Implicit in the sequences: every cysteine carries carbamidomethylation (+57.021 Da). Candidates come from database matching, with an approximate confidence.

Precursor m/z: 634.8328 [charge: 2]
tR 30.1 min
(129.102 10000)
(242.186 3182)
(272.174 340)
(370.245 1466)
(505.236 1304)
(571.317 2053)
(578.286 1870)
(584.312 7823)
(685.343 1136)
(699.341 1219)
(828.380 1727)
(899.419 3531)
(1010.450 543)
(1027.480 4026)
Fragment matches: {"584.31": "y5", "1027.48": "y9", "899.42": "y8", "242.19": "b2", "578.29": "y10++", "828.38": "y7", "370.25": "b3", "505.24": "y9-H2O++", "699.34": "y6", "685.34": "b6", "1010.45": "y9-NH3", "272.17": "y2"}
Candidate sequences:
#1 LKQAEDPSQPR (tentative)
#2 IKQAEDPSQPR (tentative)
Neutral mass: 1267.651 Da

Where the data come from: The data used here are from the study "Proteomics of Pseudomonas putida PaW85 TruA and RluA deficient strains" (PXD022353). Taxon: Pseudomonas putida KT2440. Experimental condition: strain: PaW85 (KT2440 isogenic); material: whole cells; genotype: rluA deletion; medium: M9 glucose + casamino acids; time: mid-log phase. Digested with trypsin. Which instrument? LTQ Orbitrap XL.